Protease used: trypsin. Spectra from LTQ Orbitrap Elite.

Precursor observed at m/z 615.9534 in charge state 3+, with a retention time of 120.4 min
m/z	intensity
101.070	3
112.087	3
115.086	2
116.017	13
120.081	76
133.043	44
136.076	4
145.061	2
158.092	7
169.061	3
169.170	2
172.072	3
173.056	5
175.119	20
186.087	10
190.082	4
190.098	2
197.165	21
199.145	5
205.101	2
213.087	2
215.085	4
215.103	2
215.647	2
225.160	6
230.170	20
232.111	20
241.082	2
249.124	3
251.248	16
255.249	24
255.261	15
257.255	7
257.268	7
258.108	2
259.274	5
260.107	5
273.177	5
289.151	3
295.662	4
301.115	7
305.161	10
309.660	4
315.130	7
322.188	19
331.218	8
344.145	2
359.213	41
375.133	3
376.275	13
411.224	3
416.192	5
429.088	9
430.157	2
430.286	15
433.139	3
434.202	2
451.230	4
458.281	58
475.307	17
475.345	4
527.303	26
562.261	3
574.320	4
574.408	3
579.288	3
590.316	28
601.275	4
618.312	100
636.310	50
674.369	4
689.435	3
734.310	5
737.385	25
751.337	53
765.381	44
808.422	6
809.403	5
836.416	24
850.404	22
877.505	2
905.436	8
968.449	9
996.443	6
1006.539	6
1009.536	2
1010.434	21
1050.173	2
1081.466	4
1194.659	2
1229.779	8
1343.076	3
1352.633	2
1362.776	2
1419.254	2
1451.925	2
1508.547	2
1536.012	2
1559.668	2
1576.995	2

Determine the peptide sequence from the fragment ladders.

The precursor at m/z 615.9534 with charge 3+ has a neutral mass of 1844.838 Da.

y ladder (C-terminus first), start = water + proton (19.018):
y1 175.119: +156.101 = R
y2 322.188: +147.069 = F
y3 451.230: +129.042 = E
y4 579.288: +128.058 = Q
y5 636.310: +57.022 = G
y6 751.337: +115.027 = D
y7 850.404: +99.067 = V
y8 1010.434: +160.030 = C(+57.02)
y9 1081.466: +71.032 = A
Difference between MH+ and the last y ion: 764.38 = a stretch that the mass alone does not identify

b fragments, read from the N-terminus, starting with one proton (1.007):
b1 359.213: +358.206 = E with the terminal +229.16
b2 458.281: +99.068 = V
b3 618.312: +160.031 = C(+57.02)
b4 765.381: +147.069 = F
b5 836.416: +71.035 = A
b6 996.443: +160.027 = C(+57.02)

The matched sequence, (+229.16)-EVC(+57.02)FAC(+57.02)VDGQEFR, has a theoretical mass of 1844.839 Da.

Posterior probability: 99%
Assigned peaks: 101.070: immonium Q; 112.087: immonium R-NH3; 120.081: immonium F; 133.043: immonium C(cam); 145.061: internal DG-CO; 158.092: y1-NH3; 173.056: internal DG; 175.119: y1; 186.087: internal GQ; 215.103: internal VD; 230.170: tag ion; 232.111: internal VC(+57.02)-CO; 258.108: internal QE; 260.107: internal VC(+57.02); 301.115: internal DGQ; 305.161: y2-NH3; 315.130: internal GQE; 322.188: y2; 331.218: a1; 359.213: b1; 375.133: internal C(+57.02)VD; 430.157: internal DGQE; 430.286: a2; 434.202: y3-NH3; 451.230: y3; 458.281: b2; 562.261: y4-NH3; 579.288: y4; 590.316: a3; 618.312: b3; 636.310: y5; 734.310: y6-NH3; 737.385: a4; 751.337: y6; 765.381: b4; 808.422: a5; 836.416: b5; 850.404: y7; 968.449: a6; 996.443: b6; 1010.434: y8; 1081.466: y9